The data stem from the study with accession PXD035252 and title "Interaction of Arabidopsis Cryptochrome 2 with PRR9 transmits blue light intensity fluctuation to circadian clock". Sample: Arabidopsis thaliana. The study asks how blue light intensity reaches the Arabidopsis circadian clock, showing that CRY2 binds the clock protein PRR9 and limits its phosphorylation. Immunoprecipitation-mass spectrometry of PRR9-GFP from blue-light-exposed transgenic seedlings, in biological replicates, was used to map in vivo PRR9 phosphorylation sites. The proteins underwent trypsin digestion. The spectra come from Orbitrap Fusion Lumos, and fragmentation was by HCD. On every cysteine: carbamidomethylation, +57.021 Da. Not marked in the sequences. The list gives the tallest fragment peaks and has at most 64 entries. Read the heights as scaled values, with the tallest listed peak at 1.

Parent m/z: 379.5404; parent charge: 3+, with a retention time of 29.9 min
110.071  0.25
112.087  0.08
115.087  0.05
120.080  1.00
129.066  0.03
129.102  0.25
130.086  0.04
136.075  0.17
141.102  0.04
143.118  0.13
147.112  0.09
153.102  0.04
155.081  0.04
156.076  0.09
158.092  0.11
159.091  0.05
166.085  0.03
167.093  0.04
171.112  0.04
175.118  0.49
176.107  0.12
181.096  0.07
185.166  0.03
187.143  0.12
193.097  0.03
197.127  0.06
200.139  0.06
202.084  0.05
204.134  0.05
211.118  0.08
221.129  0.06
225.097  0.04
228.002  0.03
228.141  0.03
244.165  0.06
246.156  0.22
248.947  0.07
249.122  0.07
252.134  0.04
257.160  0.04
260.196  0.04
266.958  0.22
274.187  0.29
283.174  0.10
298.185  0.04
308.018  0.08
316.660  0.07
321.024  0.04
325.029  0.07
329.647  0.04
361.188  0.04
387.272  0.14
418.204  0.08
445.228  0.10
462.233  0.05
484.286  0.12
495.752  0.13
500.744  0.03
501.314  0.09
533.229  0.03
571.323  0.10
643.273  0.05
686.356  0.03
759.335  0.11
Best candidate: KFEGSSNLVR (firm)
Mods: none
Formula: C49H81N15O16
Precursor mass error: +0.7 ppm
Intensity explained: 41%
Cleavages seen: 5 of 9
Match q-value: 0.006
Species: Arabidopsis thaliana
Residues the ladder does not order: K1-G4
Assigned peaks:
m/z 120.080: immonium F
m/z 175.118: y1
m/z 274.187: y2
m/z 387.272: y3
m/z 495.752: y9-18(2+)
m/z 484.286: y4-17
m/z 158.092: y1-17
m/z 571.323: y5-17
m/z 501.314: y4
m/z 112.087: immonium R-17
m/z 462.233: b4
m/z 257.160: y2-17